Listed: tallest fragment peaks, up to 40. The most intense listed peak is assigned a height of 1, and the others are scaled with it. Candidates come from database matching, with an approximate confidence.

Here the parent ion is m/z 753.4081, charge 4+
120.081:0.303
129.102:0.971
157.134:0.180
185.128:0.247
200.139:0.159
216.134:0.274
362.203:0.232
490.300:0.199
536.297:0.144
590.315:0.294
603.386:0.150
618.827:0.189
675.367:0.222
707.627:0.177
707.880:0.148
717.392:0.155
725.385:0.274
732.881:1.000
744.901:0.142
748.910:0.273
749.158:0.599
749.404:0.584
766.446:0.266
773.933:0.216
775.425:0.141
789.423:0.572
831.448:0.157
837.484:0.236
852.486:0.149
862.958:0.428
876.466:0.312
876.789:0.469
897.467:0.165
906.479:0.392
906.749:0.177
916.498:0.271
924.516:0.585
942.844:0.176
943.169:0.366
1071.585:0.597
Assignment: LAAKHRESNTAGIDIFSKFSAYIKNTK (near certain)
Molecular formula: C135H216N38O40
Calculated mass: 3009.6036 Da
Error: -0.1 ppm
Share of listed intensity explained: 86%
Bonds covered: 16 of 26
Protein match: Chloride intracellular channel protein 5 (CLIC5, Q9NZA1)
Position in protein: 263-289
Species: Homo sapiens
Neutral mass: 3009.603 Da
Interpreted peaks:
120.081:0.303 (immonium F)
129.102:0.971 (y1-H2O)
157.134:0.180 (a2)
185.128:0.247 (b2)
200.139:0.159 (internal AK)
216.134:0.274 (internal SK)
362.203:0.232 (y3)
490.300:0.199 (y4)
536.297:0.144 (y9++)
590.315:0.294 (b11++)
603.386:0.150 (y5)
618.827:0.189 (b12++)
675.367:0.222 (b13++)
707.627:0.177 (unknown)
707.880:0.148 (unknown)
717.392:0.155 (y12++)
725.385:0.274 (b20+++)
732.881:1.000 (b14++)
744.901:0.142 (unknown)
748.910:0.273 (prec-H2O++++)
749.158:0.599 (prec-NH3++++)
749.404:0.584 (prec-NH3++++ iso1)
766.446:0.266 (y6)
773.933:0.216 (y13++)
775.425:0.141 (unknown)
789.423:0.572 (b15++)
831.448:0.157 (y14++)
837.484:0.236 (y7)
852.486:0.149 (unknown)
862.958:0.428 (b16++)
876.466:0.312 (y23+++)
876.789:0.469 (unknown)
897.467:0.165 (b17-H2O++)
906.479:0.392 (b17++)
906.749:0.177 (unknown)
916.498:0.271 (y16++)
924.516:0.585 (y8)
942.844:0.176 (y25+++)
943.169:0.366 (unknown)
1071.585:0.597 (y9)

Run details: Organism of origin: Homo sapiens. Digestion enzyme: trypsin. The fragments were produced by HCD.